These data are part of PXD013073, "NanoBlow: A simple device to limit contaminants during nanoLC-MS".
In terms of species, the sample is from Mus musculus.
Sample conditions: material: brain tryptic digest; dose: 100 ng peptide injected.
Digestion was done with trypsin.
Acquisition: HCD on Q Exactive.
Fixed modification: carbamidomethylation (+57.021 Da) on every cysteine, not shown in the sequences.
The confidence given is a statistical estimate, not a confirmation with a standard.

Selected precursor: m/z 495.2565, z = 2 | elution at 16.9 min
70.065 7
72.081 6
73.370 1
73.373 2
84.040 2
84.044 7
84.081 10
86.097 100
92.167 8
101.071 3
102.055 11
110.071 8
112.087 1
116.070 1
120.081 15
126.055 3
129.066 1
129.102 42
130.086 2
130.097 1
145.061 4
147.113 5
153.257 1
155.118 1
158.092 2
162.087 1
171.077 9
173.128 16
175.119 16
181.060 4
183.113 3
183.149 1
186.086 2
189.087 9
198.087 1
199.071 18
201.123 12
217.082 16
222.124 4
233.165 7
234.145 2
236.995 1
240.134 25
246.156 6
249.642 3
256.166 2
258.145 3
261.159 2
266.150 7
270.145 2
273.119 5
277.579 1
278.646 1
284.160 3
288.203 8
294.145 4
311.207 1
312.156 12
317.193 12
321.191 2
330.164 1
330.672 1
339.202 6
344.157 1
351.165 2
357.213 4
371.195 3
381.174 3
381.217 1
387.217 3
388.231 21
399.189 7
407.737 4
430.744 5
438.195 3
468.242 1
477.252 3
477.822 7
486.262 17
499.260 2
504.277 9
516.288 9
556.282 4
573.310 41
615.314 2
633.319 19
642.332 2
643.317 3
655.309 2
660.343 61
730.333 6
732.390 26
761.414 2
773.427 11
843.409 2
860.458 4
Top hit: ESLSGQAAAR (probable); or TDLRNNEK (outside chance)
Another sequence also explains some of the peaks.
Modifications: none | Elemental formula: C39H68N14O16 | Theoretical neutral mass: 988.4938 Da | Share of listed intensity explained: 60% | Backbone bonds with an ion: 9 of 9 | Residues the ladder does not order: none
Peak identities (best match):
m/z 84.044: immonium E-H2O
m/z 86.097: immonium L/I
m/z 101.071: immonium Q
m/z 102.055: a1+
m/z 112.087: immonium R-NH3
m/z 145.061: int. SG
m/z 158.092: y1-NH3+
m/z 173.128: int. SL-CO
m/z 175.119: y1+
m/z 183.113: int. SL-H2O
m/z 186.086: int. GQ
m/z 189.087: a2+
m/z 199.071: b2-H2O+
m/z 201.123: int. SL
m/z 217.082: b2+
m/z 240.134: int. LSG-H2O
m/z 246.156: y2+
m/z 258.145: int. LSG
m/z 273.119: int. SGQ
m/z 278.646: y6-NH3++
m/z 312.156: b3-H2O+
m/z 317.193: y3+
m/z 330.164: b3+
m/z 330.672: y7++
m/z 344.157: int. SGQA
m/z 387.217: y8++
m/z 388.231: y4+
m/z 399.189: b4-H2O+
m/z 499.260: y5-NH3+
m/z 516.288: y5+
m/z 556.282: y6-NH3+
m/z 573.310: y6+
m/z 642.332: y7-H2O+
m/z 643.317: y7-NH3+
m/z 655.309: b7-H2O+
m/z 660.343: y7+
m/z 773.427: y8+
m/z 860.458: y9+